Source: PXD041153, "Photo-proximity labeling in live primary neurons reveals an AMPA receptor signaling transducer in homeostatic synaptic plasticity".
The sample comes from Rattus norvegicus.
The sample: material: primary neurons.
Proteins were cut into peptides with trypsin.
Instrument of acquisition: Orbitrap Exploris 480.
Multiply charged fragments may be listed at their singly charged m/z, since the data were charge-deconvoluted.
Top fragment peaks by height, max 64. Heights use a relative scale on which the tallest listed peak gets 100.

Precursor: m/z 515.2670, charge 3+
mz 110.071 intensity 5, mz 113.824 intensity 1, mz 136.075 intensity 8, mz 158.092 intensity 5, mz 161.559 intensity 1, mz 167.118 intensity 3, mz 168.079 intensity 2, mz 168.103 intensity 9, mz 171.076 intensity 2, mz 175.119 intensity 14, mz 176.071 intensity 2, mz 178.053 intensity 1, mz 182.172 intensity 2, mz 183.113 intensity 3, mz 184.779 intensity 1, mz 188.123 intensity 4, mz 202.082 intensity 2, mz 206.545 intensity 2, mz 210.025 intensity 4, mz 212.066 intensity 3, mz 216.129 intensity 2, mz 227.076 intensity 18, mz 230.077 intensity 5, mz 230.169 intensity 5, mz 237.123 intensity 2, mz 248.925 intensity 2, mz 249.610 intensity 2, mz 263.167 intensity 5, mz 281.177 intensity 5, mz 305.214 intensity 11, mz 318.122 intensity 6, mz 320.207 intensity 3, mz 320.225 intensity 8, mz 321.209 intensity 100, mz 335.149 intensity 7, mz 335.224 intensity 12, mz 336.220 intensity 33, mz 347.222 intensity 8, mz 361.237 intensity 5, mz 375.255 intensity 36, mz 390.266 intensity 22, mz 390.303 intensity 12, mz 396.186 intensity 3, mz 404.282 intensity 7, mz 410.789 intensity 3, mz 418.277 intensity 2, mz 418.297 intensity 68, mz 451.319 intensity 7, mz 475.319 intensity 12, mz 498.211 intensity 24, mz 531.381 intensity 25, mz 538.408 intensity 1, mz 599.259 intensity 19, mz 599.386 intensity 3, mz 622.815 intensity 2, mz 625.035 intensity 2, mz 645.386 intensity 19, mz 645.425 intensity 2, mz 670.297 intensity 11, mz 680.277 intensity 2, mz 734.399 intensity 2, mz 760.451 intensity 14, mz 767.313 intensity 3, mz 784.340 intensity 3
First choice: (tmtpro)-IINDNATYC(cam)R (confidence 99%)
Monoisotopic mass: 1542.7785 Da; Share of listed intensity explained: 38%; Cleavages seen: 9 of 9; Residues whose order the peaks leave open: none
Interpreted peaks: 175.119 (y1), 335.149 (y2), 168.079 (y2++), 498.211 (y3), 249.610 (y3++), 599.259 (y4), 670.297 (y5), 784.340 (y6), 418.297 (b1), 531.381 (b2), 645.425 (b3), 760.451 (b4), 158.092 (y1-NH3), 318.122 (y2-NH3), 767.313 (y6-NH3), 390.303 (a1), 136.075 (Imm-Y), 305.214 (cleaved tag)